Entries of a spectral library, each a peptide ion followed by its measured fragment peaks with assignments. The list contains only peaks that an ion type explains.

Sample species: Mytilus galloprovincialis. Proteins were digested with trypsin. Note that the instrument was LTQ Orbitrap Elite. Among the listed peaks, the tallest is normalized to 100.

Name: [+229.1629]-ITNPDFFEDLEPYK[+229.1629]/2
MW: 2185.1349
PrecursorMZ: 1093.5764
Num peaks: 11
120.081 6 F immonium
230.170 100 cleaved tag
315.259 20 a1
343.255 26 b1
376.275 12 y1
444.300 13 b2
530.347 8 a3
539.339 6 y2
558.343 21 b3
636.394 43 y3
770.421 10 b5
Confidence: 99%

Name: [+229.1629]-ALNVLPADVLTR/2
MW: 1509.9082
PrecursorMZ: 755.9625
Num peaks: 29
158.093 9 y1-NH3
175.119 44 y1
230.170 100 cleaved tag
259.140 17 y2-NH3
273.213 32 a1
276.167 12 y2
284.124 65 int. PAD
301.207 55 b1
327.203 8 int. LNV
372.225 8 y3-NH3
383.192 35 int. PADV
386.296 13 a2
389.251 7 y3
397.208 7 int. LPAD
414.291 22 b2
488.319 84 y4
496.277 11 int. PADVL
500.338 14 a3
528.335 85 b3
599.407 26 a4
627.402 68 b4
740.486 47 b5
771.435 53 y7
866.510 7 y8-H2O
884.521 19 y8
983.581 11 y9
1023.598 19 b8
1097.631 21 y10
1210.712 24 y11
Confidence: 99%